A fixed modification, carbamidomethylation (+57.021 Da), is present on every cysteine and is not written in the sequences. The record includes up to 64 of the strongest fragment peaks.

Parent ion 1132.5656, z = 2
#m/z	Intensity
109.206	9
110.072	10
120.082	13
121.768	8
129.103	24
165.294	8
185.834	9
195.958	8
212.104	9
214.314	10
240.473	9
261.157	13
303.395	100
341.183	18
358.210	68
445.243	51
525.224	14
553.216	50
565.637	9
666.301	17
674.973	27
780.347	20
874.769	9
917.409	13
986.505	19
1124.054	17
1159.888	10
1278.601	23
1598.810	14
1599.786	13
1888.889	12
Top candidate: FN(-nh3)GGGHINHTIFWQNLSPNK
Confidence in the match: 35%
Close rivals: anything else (prob. 65%)
Precursor neutral mass: 2263.117 Da
Fragment assignments: 358.210 y3, 445.243 y4, 553.216 b6, 129.103 y1-H2O, 1278.601 b12, 780.347 b8, 986.505 y8, 341.183 y3-NH3, 666.301 b7, 1124.054 prec-NH3^2, 1598.810 y13, 525.224 a6, 120.082 F immonium, 917.409 b9, 261.157 y2, 1888.889 b17-H2O, 110.072 H immonium, 212.104 internal PN

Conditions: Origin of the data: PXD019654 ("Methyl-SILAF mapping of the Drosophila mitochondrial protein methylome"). The origin of the sample is Drosophila melanogaster. The sample was digested using trypsin. Note that fragmentation was by HCD.